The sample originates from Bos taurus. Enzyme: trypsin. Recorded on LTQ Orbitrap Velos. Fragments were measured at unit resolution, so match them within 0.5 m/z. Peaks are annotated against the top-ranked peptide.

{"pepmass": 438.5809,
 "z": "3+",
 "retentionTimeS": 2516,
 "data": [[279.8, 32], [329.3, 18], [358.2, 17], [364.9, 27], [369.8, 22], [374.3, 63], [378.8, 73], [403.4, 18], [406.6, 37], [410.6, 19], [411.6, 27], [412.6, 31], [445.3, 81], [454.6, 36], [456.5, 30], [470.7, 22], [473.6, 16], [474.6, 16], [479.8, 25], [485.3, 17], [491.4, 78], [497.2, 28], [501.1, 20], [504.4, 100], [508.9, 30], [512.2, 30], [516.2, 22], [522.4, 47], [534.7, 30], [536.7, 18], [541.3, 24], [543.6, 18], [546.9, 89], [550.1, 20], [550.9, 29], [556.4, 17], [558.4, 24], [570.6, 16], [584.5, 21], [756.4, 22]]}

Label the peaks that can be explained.
374.3 is y3 +QAR, 445.3 is y4 +A, 558.4 is y5 +I, 279.8 is y5++, 473.6 is y9++, 456.5 is b4, 584.5 is b5 +Q, 756.4 is b7 +GD, 378.8 is b7++, 470.7 is b9++ +IA, 534.7 is b10++ +Q, 570.6 is b11++ +A, 541.3 is y5-NH3

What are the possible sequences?
VRLSQGDIAQAR
Est. probability: 99%
Other candidates: none in contention

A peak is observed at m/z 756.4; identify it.
The signal at m/z 756.4 corresponds to b7, namely the first 7 residues (VRLSQGD), charge 1+.

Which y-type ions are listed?
y3, y4, y5 and y9.

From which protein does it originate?
Metalloendopeptidase (TLL2, F1MF35), residues 337 to 348.

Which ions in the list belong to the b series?
b4, b5, b7, b9, b10 and b11.